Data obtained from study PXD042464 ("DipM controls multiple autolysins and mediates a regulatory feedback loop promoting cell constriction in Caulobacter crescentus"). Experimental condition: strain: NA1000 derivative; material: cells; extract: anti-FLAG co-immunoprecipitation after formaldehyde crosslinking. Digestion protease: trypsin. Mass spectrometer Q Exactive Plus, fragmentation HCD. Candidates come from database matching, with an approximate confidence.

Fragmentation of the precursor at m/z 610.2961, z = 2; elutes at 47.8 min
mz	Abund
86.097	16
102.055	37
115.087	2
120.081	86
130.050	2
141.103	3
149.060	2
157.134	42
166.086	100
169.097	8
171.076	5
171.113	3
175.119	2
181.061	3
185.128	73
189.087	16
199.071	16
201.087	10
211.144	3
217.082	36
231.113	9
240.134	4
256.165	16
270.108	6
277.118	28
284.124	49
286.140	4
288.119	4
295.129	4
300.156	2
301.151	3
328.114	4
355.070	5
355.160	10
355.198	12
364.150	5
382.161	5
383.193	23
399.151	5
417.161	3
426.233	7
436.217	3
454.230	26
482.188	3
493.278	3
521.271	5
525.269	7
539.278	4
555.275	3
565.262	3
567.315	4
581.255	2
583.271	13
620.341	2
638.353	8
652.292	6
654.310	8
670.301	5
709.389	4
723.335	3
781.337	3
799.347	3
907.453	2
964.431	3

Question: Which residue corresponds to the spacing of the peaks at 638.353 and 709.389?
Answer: Taking the difference yields 71.036, in agreement with alanine (A), residue mass 71.037.

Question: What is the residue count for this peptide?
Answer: The peptide is 12 residues long.

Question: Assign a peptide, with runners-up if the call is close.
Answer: ALAPADVAESEF
Estimated confidence: 99%
Runners-up: none

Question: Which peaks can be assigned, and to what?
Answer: 166.086 = y1+; 120.081 = imm F; 185.128 = b2+; 284.124 = internal-PAD; 157.134 = a2+; 102.055 = imm E; 217.082 = internal-ES; 277.118 = y2-H2O+; 454.230 = internal-PADVA; 383.193 = internal-PADV; 199.071 = internal-ES-H2O; 189.087 = internal-ES-CO; 86.097 = imm L/I; 256.165 = b3+; 583.271 = internal-PADVAE; 355.160 = internal-APAD; 201.087 = internal-AE; 169.097 = internal-AP; 638.353 = b7+; 270.108 = internal-AES-H2O; 364.150 = y3-H2O+; 521.271 = b6-H2O+; 382.161 = y3+; 709.389 = b8+; 295.129 = y2+; 286.140 = internal-ADV; 288.119 = internal-AES; 539.278 = b6+; 240.134 = internal-APA; 417.161 = internal-AESE; 964.431 = y9+; 141.103 = internal-AP-CO; 171.113 = internal-VA; 300.156 = internal-VAE; 620.341 = b7-H2O+; 907.453 = b10-H2O+

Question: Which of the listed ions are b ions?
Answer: b2, b3, b6, b7 and b8.

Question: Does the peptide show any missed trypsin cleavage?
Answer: Count: 0.

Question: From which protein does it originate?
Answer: Soluble lytic murein transglycosylase SdpA (sdpA, A0A0H3C7P1), residues 332 to 343.

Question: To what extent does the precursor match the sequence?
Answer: Using the theoretical m/z of 610.2957, one obtains an error of +0.7 ppm.